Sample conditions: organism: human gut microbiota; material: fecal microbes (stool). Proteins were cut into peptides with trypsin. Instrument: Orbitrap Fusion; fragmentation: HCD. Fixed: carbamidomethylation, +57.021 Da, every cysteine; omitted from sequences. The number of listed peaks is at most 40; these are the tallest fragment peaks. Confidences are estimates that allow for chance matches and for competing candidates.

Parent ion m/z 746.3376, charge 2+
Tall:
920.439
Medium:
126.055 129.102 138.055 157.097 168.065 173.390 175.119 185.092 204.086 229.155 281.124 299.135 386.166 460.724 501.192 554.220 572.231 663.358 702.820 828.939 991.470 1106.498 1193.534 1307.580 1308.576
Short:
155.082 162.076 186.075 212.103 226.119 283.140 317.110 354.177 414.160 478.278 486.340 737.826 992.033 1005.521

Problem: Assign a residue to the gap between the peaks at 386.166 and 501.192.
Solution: Observed 115.026, residue mass 115.027, matched to aspartate (D).

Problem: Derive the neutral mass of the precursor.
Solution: Mass (neutral) 1490.661 Da, computed as (m/z − 1.00728) × 2.

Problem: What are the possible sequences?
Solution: SPNSDAPCANGVFR [secure]

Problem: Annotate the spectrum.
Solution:
157.097	a2
175.119	y1
185.092	b2
212.103	internal-PN
281.124	b3-H2O
299.135	b3
317.110	internal-NSD
386.166	b4
414.160	internal-PNSD
460.724	y8 2+
478.278	y4
501.192	b5
554.220	b6-H2O
572.231	b6
663.358	y6
702.820	y13 2+
737.826	precursor-NH3 2+
920.439	y8
991.470	y9
1106.498	y10
1193.534	y11
1307.580	y12
1308.576	y12 M+1

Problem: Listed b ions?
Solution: b2, b3, b4, b5 and b6.